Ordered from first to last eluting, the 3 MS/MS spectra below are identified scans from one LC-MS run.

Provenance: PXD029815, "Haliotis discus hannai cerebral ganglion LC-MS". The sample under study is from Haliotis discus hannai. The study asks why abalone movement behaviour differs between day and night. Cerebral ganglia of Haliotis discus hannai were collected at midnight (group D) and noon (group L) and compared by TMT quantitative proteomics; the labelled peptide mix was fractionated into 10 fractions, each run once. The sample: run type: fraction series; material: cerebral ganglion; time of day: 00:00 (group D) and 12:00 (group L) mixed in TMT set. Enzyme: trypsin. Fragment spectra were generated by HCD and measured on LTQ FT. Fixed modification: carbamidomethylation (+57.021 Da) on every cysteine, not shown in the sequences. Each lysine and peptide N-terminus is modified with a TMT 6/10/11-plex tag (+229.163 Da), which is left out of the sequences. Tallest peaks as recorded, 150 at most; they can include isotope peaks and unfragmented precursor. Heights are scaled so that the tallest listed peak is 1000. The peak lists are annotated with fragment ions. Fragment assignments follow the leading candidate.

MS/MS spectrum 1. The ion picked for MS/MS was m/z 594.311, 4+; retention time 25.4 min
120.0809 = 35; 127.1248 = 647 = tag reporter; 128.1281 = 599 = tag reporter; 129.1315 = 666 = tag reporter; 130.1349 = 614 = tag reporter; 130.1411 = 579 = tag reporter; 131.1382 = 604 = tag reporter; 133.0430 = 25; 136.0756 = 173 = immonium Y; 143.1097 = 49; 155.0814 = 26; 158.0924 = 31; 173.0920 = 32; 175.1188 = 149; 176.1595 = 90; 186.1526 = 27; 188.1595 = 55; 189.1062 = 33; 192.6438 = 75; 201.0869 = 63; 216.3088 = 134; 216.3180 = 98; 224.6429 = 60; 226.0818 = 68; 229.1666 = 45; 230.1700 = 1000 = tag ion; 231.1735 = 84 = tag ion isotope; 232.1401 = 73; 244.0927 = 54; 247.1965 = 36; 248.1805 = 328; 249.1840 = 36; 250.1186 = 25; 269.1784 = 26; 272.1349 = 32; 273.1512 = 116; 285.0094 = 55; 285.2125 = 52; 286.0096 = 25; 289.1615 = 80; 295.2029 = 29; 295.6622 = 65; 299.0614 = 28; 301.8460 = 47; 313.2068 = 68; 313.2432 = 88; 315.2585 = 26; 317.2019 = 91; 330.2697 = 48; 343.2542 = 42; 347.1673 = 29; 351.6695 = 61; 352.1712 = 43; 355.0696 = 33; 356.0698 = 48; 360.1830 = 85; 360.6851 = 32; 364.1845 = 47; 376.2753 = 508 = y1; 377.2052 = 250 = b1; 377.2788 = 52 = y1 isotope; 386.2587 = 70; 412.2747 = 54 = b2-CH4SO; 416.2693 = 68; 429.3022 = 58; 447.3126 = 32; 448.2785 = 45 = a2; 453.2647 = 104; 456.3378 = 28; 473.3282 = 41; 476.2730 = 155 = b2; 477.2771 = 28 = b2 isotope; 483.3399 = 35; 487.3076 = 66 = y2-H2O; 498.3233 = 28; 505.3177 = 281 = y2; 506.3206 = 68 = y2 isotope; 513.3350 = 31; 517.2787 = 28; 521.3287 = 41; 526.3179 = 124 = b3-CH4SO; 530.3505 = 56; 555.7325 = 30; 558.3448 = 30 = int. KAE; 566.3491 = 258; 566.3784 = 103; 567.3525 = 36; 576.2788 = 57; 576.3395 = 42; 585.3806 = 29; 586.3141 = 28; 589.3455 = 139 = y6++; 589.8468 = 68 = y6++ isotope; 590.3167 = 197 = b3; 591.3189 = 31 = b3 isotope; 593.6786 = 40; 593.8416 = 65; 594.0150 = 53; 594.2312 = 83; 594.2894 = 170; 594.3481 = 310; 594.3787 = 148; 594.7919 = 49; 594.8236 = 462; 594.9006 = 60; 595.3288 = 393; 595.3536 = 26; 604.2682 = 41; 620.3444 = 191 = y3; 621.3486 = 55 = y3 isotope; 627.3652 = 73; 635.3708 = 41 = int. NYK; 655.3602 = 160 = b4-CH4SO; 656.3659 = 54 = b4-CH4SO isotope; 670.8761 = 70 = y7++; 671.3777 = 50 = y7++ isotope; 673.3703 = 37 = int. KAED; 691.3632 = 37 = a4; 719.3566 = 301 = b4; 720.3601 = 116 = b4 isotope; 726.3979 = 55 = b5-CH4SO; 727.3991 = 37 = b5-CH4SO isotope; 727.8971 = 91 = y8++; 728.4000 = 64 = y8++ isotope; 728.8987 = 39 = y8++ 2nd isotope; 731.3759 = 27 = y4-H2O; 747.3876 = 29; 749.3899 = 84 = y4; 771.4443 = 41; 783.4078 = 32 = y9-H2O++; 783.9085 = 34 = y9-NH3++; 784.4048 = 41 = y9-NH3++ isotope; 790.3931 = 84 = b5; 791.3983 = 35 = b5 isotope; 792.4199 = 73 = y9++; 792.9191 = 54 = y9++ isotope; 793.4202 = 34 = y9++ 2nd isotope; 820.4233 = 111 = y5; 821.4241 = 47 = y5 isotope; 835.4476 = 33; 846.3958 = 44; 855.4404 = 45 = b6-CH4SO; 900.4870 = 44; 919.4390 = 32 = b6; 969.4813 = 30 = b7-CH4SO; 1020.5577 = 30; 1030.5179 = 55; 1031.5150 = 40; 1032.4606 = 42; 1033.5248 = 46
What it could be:
1. M[+15.9949]VNEAENYKAEDEK with an M+1 precursor (99%)
Precursor neutral mass: 2373.215 Da (M+1 peak)

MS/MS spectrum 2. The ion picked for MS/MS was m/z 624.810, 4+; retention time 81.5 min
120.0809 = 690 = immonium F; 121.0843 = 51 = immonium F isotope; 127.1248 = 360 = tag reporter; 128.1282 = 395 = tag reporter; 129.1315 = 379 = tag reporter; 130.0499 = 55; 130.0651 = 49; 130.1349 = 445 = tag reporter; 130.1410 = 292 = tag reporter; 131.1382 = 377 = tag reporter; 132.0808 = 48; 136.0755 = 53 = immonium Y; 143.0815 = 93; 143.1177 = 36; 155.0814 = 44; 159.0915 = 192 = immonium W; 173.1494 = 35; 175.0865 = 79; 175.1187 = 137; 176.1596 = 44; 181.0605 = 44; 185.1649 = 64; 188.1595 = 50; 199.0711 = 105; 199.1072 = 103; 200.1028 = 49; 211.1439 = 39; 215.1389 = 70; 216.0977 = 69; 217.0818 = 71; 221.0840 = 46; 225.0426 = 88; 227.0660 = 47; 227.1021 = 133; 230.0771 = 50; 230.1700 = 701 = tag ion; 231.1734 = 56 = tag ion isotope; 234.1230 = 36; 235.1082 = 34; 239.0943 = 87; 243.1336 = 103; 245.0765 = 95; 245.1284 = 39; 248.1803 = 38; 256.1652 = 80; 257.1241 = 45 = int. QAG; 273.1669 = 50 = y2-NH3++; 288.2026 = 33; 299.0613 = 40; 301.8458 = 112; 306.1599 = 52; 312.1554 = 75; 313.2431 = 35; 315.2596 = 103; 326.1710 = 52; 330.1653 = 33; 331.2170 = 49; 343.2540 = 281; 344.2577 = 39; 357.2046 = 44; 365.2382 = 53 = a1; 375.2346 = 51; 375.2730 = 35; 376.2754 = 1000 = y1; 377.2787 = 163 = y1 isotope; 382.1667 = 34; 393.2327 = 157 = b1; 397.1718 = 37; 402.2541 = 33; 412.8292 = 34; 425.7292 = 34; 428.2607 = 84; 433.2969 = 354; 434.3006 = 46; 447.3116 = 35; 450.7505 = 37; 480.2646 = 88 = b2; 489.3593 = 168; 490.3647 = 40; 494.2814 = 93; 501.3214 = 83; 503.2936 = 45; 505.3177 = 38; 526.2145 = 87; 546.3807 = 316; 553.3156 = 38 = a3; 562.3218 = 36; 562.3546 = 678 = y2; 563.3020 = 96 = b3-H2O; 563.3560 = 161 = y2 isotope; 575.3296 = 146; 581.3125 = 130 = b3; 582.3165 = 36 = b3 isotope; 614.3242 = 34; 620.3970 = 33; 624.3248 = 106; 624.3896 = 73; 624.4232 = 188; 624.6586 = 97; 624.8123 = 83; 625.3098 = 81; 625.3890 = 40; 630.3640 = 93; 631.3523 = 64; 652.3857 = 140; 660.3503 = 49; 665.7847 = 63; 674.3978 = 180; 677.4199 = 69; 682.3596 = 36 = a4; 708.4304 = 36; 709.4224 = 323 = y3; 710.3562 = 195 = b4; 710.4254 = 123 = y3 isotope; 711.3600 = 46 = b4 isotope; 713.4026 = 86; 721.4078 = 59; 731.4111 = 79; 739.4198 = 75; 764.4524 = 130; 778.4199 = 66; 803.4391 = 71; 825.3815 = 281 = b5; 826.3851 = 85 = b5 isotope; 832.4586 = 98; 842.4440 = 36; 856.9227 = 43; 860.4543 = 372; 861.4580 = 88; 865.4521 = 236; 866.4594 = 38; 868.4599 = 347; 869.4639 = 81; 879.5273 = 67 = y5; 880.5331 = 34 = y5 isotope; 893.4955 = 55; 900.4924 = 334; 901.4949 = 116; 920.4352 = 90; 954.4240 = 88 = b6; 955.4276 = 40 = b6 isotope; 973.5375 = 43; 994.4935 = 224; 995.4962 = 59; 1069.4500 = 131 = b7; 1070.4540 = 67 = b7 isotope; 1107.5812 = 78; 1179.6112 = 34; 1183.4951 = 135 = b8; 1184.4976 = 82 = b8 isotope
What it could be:
1. YSTEDEDNFSQAGIFWK with an M+1 precursor (99%)
Precursor neutral mass: 2495.211 Da (M+1 peak)

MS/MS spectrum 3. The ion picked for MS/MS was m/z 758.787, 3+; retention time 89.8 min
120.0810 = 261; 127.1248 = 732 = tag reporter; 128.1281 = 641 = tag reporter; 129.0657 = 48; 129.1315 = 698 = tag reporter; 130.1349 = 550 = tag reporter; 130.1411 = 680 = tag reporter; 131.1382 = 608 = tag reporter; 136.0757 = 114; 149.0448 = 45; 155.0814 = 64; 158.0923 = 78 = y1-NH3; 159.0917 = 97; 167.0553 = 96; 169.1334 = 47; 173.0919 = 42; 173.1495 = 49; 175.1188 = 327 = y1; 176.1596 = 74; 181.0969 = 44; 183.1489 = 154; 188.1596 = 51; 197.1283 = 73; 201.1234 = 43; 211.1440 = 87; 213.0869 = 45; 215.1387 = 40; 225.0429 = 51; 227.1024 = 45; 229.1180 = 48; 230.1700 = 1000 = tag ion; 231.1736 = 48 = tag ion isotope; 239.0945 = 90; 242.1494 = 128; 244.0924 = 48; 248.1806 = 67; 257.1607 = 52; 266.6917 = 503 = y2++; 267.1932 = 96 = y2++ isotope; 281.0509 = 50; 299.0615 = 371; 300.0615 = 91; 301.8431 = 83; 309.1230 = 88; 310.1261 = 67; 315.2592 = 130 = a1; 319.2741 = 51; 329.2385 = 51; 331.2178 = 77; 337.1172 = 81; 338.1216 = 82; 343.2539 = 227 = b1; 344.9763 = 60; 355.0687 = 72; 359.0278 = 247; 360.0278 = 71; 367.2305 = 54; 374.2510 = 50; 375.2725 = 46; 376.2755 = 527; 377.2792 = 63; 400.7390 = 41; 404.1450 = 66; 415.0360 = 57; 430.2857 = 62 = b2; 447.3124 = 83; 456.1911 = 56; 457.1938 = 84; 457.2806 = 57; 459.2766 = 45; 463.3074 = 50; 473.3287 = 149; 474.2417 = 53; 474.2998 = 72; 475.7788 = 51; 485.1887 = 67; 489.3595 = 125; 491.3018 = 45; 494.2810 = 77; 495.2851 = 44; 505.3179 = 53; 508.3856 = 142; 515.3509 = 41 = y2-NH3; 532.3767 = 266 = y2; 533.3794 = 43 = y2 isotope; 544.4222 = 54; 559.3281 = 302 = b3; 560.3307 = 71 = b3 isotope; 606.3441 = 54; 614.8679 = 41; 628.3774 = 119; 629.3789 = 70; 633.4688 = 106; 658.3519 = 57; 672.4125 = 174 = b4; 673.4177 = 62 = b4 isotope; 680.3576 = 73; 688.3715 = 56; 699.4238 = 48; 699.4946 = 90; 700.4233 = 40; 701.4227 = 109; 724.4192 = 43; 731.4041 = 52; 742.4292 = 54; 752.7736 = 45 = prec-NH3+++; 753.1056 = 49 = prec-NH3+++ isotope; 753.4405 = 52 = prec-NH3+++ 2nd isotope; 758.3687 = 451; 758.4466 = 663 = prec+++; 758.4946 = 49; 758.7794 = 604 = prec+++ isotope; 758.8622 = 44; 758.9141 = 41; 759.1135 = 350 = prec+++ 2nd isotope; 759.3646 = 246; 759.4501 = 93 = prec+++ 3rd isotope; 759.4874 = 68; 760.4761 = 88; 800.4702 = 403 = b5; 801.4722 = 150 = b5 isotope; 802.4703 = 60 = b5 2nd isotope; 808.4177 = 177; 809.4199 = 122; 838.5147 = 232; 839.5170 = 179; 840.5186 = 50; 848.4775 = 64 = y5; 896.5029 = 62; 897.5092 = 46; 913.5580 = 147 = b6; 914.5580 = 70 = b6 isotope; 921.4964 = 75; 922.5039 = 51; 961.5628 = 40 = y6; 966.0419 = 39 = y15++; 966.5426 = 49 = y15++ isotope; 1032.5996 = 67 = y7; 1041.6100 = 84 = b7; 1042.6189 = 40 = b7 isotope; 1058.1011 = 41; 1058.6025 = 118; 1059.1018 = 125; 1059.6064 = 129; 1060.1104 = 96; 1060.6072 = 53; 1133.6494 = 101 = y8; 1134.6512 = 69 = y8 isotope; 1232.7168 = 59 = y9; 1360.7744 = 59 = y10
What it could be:
1. LSELQIQVTALSNDKR with an M+1 precursor (90%)
Precursor neutral mass: 2273.339 Da (M+1 peak)